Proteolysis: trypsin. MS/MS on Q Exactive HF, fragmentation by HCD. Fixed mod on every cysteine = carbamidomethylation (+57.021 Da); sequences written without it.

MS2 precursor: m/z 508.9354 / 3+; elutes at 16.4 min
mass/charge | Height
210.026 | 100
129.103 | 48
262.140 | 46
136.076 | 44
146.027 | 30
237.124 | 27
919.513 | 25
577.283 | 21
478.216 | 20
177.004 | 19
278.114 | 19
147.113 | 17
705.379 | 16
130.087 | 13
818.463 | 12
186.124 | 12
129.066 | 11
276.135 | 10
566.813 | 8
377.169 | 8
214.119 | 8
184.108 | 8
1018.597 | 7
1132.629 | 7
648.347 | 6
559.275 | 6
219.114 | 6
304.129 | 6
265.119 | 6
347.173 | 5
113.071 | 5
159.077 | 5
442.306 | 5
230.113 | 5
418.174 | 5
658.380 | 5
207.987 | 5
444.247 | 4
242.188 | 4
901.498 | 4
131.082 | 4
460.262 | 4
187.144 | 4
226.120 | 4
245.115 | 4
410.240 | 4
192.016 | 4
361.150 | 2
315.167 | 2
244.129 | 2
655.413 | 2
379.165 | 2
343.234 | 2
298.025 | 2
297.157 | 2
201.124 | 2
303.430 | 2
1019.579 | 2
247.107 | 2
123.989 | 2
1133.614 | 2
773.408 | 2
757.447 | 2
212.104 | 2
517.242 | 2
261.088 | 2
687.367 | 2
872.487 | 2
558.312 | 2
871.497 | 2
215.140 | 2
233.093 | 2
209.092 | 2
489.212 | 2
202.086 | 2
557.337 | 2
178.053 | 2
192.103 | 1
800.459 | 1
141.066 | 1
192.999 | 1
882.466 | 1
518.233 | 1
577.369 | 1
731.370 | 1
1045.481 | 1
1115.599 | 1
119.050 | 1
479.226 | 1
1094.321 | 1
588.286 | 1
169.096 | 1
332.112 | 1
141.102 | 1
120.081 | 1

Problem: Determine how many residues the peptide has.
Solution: It has 14 residues.

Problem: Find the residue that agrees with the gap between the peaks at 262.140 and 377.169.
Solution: gap=115.029; residue=aspartate (D); residue mass=115.027

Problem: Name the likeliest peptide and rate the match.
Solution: AGTYNVTLKVTDDK (confidence 99%)

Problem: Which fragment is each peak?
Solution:
129.066: b2
129.103: y1-18
130.087: y1-17
131.082: internal GT-28
136.076: Y immonium
141.066: internal GT-18
147.113: y1
159.077: internal GT
186.124: internal NV-28
187.144: internal TL-28
201.124: internal VT
212.104: b3-18
214.119: internal NV
215.140: internal TL
230.113: b3
237.124: internal TY-28
242.188: internal LK
244.129: y2-18
245.115: y2-17
247.107: internal TY-18
262.140: y2
265.119: internal TY
278.114: internal YN
297.157: internal NVT-18
315.167: internal NVT
332.112: internal TDD
343.234: internal TLK
361.150: internal TYN-18
377.169: y3
379.165: internal TYN
442.306: internal VTLK
444.247: internal KVTD
460.262: y8^2+
478.216: y4
489.212: b5-18
559.275: y5-18
566.813: y10^2+
577.283: y5
588.286: b6-18
648.347: y11^2+
687.367: y6-18
705.379: y6
800.459: y7-18
818.463: y7
901.498: y8-18
919.513: y8
1115.599: y10-17
1132.629: y10